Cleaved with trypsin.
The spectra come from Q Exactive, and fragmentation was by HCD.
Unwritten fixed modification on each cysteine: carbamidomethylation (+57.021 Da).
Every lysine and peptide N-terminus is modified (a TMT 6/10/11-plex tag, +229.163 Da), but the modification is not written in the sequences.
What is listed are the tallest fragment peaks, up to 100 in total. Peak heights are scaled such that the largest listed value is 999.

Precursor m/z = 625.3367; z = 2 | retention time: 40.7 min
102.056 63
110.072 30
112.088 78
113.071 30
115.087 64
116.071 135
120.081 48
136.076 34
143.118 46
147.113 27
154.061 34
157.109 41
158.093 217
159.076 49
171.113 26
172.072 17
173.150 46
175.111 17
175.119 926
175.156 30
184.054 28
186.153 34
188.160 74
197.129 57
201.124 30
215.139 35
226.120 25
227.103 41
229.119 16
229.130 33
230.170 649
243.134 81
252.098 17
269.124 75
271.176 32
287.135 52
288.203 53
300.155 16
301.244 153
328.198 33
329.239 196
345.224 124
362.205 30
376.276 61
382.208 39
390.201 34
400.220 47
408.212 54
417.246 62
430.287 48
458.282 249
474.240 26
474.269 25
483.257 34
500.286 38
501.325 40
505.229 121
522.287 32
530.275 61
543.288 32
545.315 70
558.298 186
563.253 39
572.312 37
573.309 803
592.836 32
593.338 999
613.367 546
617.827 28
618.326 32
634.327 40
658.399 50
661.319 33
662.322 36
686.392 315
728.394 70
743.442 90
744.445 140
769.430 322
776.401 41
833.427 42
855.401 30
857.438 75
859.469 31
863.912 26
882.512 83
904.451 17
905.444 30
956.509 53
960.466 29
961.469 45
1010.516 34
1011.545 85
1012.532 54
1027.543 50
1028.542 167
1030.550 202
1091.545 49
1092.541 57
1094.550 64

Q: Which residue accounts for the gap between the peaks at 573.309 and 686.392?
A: They sit 113.083 apart, and that matches leucine or isoleucine (L/I) (residue mass 113.084).

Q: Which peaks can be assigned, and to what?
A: 175.12 y1+, 417.25 y3+, 329.24 b1+, 458.28 b2+, 573.31 b3+, 686.39 b4+, 833.43 b5+, 157.11 y1-H2O+, 158.09 y1-NH3+, 287.14 y2-NH3+, 400.22 y3-NH3+, 500.29 y4-CH4SO+, 613.37 y5-CH4SO+, 728.39 y6-CH4SO+, 857.44 y7-CH4SO+, 769.43 b5-CH4SO+, 882.51 b6-CH4SO+, 301.24 a1+, 430.29 a2+, 545.32 a3+, 658.40 a4+, 593.34 precursor-CH4SO++, 102.06 immonium E, 112.09 immonium R-NH3, 230.17 whole tag

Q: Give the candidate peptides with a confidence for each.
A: VEDLM[+15.9949]LER (98%)

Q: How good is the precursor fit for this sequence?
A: By calculation the m/z is 625.3366, which means an error of +0.1 ppm.

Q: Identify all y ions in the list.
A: y1 and y3.

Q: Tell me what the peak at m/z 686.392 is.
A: That's b4+ at m/z 686.392, in other words the first 4 residues (VEDL), charge 1+.

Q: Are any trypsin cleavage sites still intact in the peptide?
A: None present.